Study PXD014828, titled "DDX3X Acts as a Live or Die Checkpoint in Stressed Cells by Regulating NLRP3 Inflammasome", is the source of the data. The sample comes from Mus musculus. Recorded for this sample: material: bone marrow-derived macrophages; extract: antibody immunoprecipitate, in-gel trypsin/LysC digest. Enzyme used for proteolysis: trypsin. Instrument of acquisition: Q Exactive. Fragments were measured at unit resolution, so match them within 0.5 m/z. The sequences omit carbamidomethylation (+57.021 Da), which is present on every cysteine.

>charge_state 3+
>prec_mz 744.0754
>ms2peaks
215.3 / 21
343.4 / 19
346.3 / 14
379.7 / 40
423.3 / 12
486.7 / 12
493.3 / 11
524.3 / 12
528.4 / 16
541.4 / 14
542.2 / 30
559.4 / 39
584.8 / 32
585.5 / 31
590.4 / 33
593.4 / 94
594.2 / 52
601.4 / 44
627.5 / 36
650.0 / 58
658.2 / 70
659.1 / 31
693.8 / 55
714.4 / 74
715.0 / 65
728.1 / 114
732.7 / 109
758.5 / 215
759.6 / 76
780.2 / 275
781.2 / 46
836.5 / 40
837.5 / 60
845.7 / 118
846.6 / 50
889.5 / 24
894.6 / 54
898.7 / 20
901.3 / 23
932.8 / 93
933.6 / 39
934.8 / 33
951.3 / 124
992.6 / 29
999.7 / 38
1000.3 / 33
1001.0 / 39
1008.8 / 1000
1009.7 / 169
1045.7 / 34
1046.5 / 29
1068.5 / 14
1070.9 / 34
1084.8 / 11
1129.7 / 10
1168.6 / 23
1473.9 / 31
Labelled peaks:
215.3 b2
542.2 b5-NH3
559.4 b5
593.4 y11^2+
650.0 y12^2+
780.2 y14^2+
836.5 y15^2+
951.3 y17^2+
999.7 y18-H2O^2+
1008.8 y18^2+
Sequence: TLDNDIM[+15.9949]LIKLSSPVTLNAR, probability 65%; else TLNN[+0.9840]DIM[+15.9949]LIKLSSPVTLNAR, probability 5%; else TLN[+0.9840]NDIM[+15.9949]LIKLSSPVTLNAR, probability 5%
Neutral mass: 2229.204 Da